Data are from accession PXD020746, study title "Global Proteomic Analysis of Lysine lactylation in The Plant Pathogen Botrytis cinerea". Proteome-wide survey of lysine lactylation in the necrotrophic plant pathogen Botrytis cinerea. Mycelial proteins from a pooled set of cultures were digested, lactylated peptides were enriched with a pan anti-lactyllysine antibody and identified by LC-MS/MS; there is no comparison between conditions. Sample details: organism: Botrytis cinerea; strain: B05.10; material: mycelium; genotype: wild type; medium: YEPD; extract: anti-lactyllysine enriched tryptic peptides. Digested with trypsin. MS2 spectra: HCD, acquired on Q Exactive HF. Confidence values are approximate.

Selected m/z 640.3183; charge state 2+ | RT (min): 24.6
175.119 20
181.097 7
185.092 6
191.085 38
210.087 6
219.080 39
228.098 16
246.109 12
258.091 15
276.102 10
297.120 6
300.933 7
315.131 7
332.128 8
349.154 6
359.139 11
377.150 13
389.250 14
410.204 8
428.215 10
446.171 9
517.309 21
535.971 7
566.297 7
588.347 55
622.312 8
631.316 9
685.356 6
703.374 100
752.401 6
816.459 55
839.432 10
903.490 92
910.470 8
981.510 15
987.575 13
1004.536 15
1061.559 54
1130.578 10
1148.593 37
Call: MSGTSLDAQK[hydroxyisobutyryl]R
Match confidence: 90%
Calculated monoisotopic mass: 1278.6238 Da | Precursor error: -1.4 ppm | Bond coverage: 10 of 10 | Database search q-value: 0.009 | Neutral mass: 1278.622 Da | Cleavage: one end was not made by the enzyme | Stretches of unproven order: none
Matched peaks: 175.119 is y1, 191.085 is a2, 219.080 is b2, 228.098 is SGT-H2O internal, 246.109 is SGT internal, 258.091 is b3-H2O, 276.102 is b3, 315.131 is DAQ internal, 349.154 is a4, 359.139 is b4-H2O, 377.150 is b4, 389.250 is y2, 428.215 is LDAQ internal, 446.171 is b5-H2O, 517.309 is y3, 588.347 is y4, 631.316 is p-H2O++, 685.356 is y5-H2O, 703.374 is y5, 816.459 is y6, 903.490 is y7, 1004.536 is y8, 1061.559 is y9, 1130.578 is y10-H2O, 1148.593 is y10